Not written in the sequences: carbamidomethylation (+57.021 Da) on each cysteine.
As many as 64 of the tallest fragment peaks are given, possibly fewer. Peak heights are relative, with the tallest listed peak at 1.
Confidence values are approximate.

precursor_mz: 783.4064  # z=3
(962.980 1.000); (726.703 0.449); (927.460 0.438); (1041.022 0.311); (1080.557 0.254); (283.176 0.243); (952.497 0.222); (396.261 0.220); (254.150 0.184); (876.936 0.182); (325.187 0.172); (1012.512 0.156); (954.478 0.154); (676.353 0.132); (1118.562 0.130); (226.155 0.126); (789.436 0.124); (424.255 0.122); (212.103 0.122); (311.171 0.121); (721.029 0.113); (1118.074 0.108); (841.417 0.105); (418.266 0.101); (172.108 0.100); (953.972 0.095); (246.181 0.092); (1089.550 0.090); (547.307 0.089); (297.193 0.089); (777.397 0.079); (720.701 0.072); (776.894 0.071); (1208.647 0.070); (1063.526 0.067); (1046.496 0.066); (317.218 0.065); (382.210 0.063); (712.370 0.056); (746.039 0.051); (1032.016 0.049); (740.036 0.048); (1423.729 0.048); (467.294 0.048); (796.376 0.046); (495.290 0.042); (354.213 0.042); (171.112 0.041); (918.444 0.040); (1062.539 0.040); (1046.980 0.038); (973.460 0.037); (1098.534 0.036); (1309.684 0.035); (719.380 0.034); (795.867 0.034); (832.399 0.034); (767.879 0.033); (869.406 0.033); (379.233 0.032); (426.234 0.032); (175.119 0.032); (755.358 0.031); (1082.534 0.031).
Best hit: LGPGVATAEENTKQYLEETAVK, very high, 99%
PTMs: none
Formula: C102H166N26O37
Theoretical neutral mass: 2347.1907 Da
Taxon: Nasonia vitripennis
Observed mass: 2347.197 Da
Peak assignments: 246.181 = y2; 317.218 = y3; 418.266 = y4; 547.307 = y5; 676.353 = y6; 789.436 = y7; 952.497 = y8; 1080.557 = y9; 1208.647 = y10; 1423.729 = y12; 712.370 = y12++; 776.894 = y13++; 841.417 = y14++; 876.936 = y15++; 927.460 = y16++; 962.980 = y17++; 1012.512 = y18++; 1041.022 = y19++; 1089.550 = y20++; 726.703 = y20+++; 171.112 = b2; 325.187 = b4; 424.255 = b5; 495.290 = b6; 1062.539 = y9-H2O; 1063.526 = y9-NH3; 953.972 = y17-H2O++; 1032.016 = y19-H2O++; 297.193 = a4; 396.261 = a5; 467.294 = a6; 777.397 = precursor-H2O+++; 212.103 = internal GPG; 254.150 = internal PGV; 311.171 = internal GPGV; 426.234 = internal PGVAT; 954.478 = y17-H2O++ M+1

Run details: The specimen is from Nasonia vitripennis. enzyme=trypsin. Note that the instrument was Q Exactive HF.